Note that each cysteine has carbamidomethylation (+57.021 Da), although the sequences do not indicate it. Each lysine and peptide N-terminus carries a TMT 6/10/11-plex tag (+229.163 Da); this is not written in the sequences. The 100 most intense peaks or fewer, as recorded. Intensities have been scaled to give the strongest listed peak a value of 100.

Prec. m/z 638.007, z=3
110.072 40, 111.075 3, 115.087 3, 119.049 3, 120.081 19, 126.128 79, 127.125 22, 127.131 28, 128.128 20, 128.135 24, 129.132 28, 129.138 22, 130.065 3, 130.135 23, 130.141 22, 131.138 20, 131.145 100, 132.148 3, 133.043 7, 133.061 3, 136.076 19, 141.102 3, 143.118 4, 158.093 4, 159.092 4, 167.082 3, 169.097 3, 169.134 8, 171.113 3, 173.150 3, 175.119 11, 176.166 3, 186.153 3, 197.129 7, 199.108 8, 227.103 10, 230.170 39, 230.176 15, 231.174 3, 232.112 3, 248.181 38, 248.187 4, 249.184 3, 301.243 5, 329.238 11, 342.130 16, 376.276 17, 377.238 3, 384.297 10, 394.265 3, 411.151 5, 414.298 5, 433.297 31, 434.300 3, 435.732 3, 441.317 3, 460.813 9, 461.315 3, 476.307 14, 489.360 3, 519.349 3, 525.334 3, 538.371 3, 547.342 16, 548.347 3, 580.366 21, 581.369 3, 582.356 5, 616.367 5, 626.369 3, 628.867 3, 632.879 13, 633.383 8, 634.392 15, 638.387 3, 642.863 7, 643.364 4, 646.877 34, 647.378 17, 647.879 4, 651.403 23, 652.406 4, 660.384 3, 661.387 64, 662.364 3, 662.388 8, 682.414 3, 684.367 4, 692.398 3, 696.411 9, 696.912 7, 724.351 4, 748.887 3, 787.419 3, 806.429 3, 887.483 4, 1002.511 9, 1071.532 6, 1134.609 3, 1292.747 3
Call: VFANPEDCVAFGK
Estimated probability: 99%
Modified residues: only the fixed ones | Formula: C81[13C]8H136N18[15N]2O24S | Calculated monoisotopic mass: 1910.9966 Da | Cleavages seen: 10 of 12 | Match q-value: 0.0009 | Protein: Microsomal glutathione S-transferase 1 (MGST1, P10620) | Protein positions: 43-55
Fragment matches:
376.276  y1
433.297  y2
580.366  y3
651.403  y4
329.238  b1
476.307  b2
547.342  b3
661.387  b4
887.483  b6
1002.511  b7
301.243  a1
519.349  a3
342.130  int PED
120.081  F immonium
133.043  C(cam) immonium
230.170  whole tag
126.128  tag reporter
127.125  tag reporter
127.131  tag reporter
128.128  tag reporter
128.135  tag reporter
129.132  tag reporter
129.138  tag reporter
130.135  tag reporter
130.141  tag reporter
131.138  tag reporter
131.145  tag reporter
132.148  tag reporter 13C
231.174  whole tag 13C
434.300  y2 13C
548.347  b3 13C
581.369  y3 13C
652.406  y4 13C
662.388  b4 13C

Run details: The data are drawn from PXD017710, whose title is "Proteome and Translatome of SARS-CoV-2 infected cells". The sample was prepared from Homo sapiens. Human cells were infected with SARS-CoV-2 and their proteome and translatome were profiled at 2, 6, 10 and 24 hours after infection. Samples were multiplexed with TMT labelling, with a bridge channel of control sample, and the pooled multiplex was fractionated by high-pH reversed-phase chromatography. Proteolysis: trypsin. Fragment spectra were generated by HCD and measured on Q Exactive HF.